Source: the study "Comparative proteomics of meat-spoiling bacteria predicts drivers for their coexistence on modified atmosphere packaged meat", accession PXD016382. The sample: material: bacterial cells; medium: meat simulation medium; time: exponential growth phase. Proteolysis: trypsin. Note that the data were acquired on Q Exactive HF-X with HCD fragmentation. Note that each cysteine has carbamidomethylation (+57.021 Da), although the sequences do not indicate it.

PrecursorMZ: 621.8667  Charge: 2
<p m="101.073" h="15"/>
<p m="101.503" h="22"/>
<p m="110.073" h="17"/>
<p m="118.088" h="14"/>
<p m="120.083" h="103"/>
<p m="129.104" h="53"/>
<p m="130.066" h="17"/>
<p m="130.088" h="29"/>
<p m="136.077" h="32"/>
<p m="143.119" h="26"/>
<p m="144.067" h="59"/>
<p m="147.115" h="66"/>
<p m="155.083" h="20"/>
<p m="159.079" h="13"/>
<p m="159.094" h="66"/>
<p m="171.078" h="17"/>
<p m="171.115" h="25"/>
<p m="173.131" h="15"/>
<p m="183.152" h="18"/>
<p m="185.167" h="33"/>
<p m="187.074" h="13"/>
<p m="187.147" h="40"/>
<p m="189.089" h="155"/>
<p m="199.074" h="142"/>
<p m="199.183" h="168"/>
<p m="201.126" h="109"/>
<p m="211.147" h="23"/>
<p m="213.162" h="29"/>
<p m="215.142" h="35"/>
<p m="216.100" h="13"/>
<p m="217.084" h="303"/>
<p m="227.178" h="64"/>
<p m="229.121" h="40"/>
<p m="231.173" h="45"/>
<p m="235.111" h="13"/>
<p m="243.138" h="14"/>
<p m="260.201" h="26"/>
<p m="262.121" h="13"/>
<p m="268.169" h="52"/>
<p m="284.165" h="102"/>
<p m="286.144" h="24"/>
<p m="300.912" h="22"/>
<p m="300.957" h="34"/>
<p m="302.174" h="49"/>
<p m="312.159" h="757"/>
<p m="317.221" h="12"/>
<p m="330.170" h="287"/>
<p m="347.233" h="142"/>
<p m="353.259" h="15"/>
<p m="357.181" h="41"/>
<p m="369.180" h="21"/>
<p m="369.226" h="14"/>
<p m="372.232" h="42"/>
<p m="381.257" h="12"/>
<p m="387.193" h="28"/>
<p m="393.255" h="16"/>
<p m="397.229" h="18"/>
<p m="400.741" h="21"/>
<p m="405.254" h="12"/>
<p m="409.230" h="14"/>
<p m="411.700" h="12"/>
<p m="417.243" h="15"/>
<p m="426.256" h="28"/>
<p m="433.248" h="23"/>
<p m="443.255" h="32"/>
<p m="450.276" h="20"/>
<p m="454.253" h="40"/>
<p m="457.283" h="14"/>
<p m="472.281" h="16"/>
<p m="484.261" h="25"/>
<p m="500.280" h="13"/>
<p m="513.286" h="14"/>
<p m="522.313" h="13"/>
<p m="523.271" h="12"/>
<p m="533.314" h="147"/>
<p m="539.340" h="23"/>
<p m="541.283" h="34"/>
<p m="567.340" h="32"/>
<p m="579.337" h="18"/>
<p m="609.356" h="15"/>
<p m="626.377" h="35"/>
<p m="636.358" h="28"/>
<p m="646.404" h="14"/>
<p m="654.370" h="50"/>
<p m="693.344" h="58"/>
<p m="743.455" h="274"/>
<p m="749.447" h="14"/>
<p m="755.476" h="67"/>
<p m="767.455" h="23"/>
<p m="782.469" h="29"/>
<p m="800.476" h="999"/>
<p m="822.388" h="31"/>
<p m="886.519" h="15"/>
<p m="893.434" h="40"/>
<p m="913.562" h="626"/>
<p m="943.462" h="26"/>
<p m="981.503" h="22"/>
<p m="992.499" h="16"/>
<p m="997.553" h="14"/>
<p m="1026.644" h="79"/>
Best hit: DTIIGPLWSLK [secure]
Modified residues: none; Calculated mass: 1241.7020 Da; Precursor error: +13.6 ppm; Cleavages seen: 9 of 10; Protein: TIGR01212 family radical SAM protein (RAK27_15315, A0AAW9K720); Location: 280-290; Protein's organism: Carnobacterium maltaromaticum; Order taken from the database: D1-T2
Ion assignments: 129.10 -> y1-H2O, 130.09 -> y1-NH3, 143.12 -> int(IG-CO), 147.12 -> y1, 155.08 -> int(GP), 159.09 -> imm W, 171.12 -> int(IG), 173.13 -> int(SL-CO), 183.15 -> int(PL-CO), 187.15 -> int(TI-CO), 189.09 -> a2, 199.07 -> b2-H2O, 199.18 -> int(II-CO), 201.13 -> int(SL), 211.15 -> int(PL), 215.14 -> int(TI), 217.08 -> b2, 227.18 -> int(II), 260.20 -> y2, 268.17 -> int(IGP), 302.17 -> a3, 312.16 -> b3-H2O, 330.17 -> b3, 347.23 -> y3, 372.23 -> y6^2, 381.26 -> int(IIGP), 397.23 -> int(PLW), 400.74 -> y7^2, 443.26 -> b4, 454.25 -> int(GPLW), 457.28 -> y8^2, 472.28 -> a5, 484.26 -> int(PLWS), 500.28 -> b5, 533.31 -> y4, 646.40 -> y5, 743.46 -> y6, 782.47 -> y7-H2O, 800.48 -> y7, 913.56 -> y8, 1026.64 -> y9